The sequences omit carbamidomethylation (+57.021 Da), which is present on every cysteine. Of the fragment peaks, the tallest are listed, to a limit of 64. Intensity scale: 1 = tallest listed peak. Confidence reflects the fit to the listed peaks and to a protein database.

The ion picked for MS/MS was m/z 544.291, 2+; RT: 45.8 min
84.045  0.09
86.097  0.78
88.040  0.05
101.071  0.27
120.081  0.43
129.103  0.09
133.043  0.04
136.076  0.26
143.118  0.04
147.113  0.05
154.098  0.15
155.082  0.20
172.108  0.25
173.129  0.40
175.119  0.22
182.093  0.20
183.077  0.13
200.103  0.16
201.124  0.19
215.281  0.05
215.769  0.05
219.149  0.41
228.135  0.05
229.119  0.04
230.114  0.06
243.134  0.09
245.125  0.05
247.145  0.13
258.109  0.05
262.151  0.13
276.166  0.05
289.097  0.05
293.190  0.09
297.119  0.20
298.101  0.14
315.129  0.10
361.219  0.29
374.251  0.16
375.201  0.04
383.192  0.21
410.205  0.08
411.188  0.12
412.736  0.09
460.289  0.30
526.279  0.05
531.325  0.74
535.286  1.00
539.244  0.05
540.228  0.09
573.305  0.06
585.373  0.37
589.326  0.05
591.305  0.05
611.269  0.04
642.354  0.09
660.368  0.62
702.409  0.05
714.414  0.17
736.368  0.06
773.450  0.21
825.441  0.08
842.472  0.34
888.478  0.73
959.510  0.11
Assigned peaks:
175.119 y1 +R
262.151 y2 +S
361.219 y3 +V
460.289 y4 +V
531.325 y5 +A
660.368 y6 +E
773.450 y7 +L
888.478 y8 +D
959.510 y9 +A
200.103 b2 +QA
315.129 b3 +D
245.125 y2-17
642.354 y6-18
182.093 b2-18
183.077 b2-17
297.119 b3-18
298.101 b3-17
410.205 b4-18
411.188 b4-17
539.244 b5-18
540.228 b5-17
611.269 b6-17
101.071 a1
172.108 a2
535.286 precursor-18^2
201.124 int DL-28
229.119 int DL
243.134 int LE
84.045 immonium E-18
86.097 immonium L/I
88.040 immonium D
Putative peptide: QADLEAVVSR (secure, 99%)
Modified residues: none
Calculated mass: 1086.5669 Da
Share of listed intensity explained: 63%
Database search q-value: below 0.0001
Order not fixed by the main ion series: none

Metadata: Species: Ectocarpus siliculosus. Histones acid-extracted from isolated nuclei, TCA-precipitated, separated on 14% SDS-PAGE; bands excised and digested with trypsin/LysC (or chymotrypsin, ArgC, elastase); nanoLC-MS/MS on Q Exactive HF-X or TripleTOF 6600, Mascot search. Conditions of this sample: strain: Ec32; material: histones from isolated nuclei; extract: acid-extracted histones, SDS-PAGE gel band, protease digest. Peptides were generated by digestion with trypsin. Instrument and fragmentation method: Q Exactive HF-X, HCD.